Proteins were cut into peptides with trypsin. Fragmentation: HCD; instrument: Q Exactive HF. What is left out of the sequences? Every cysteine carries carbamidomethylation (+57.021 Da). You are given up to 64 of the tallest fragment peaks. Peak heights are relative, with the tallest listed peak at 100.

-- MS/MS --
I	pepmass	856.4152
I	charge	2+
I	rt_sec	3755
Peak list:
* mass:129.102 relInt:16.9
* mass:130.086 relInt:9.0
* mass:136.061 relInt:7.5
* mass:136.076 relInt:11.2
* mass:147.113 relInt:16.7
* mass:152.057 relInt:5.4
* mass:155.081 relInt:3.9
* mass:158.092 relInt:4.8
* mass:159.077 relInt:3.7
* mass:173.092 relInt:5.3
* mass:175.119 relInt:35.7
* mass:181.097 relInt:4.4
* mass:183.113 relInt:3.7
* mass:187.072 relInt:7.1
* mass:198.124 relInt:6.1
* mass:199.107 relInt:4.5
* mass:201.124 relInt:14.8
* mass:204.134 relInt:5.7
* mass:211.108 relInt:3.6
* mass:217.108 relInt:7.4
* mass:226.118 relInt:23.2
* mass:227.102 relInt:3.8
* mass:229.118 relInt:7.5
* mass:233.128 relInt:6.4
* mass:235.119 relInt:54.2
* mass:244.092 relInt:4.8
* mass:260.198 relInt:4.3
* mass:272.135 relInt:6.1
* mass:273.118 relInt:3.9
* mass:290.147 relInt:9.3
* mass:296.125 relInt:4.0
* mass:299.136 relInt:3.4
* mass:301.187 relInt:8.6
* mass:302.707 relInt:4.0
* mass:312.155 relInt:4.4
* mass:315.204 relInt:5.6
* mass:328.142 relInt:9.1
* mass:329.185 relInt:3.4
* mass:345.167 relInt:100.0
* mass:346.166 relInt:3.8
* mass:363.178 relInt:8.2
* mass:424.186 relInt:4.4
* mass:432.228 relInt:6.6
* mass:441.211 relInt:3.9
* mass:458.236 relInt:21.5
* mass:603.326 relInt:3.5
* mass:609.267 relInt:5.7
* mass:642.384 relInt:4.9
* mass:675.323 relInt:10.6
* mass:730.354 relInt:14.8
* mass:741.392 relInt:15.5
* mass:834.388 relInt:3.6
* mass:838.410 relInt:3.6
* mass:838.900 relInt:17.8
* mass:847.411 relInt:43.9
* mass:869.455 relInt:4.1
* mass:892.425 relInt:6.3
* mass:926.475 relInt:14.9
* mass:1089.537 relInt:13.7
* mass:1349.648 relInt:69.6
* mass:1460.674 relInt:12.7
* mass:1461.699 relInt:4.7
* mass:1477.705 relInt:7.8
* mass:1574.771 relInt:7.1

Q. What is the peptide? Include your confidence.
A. HPQPYYGGAPSVPAN[Deamidated]R (confident, 99%)

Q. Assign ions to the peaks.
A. Y immonium at 136.076, y1-NH3 at 158.092, internal AN[Deamidated]-CO at 159.077, y1 at 175.119, internal AN[Deamidated] at 187.072, internal PQ-CO at 198.124, b2-H2O at 217.108, internal PQ at 226.118, b2 at 235.119, y2-H2O at 272.135, y2-NH3 at 273.118, y2 at 290.147, b3-H2O at 345.167, b3 at 363.178, internal PYY at 424.186, y4-NH3 at 441.211, y4 at 458.236, internal PYYGGA at 609.267, y13 2+ at 675.323, y14-H2O 2+ at 730.354, y7 at 741.392, precursor-H2O 2+ at 847.411, y9 at 869.455, y10 at 926.475, y11 at 1089.537, y13 at 1349.648, y14-NH3 at 1460.674, y14 at 1477.705, y15 at 1574.771

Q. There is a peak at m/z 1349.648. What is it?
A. At m/z 1349.648 the ion is y13, which denotes the last 13 residues (PYYGGAPSVPANR), charge 1+.

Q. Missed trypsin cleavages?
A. There are none.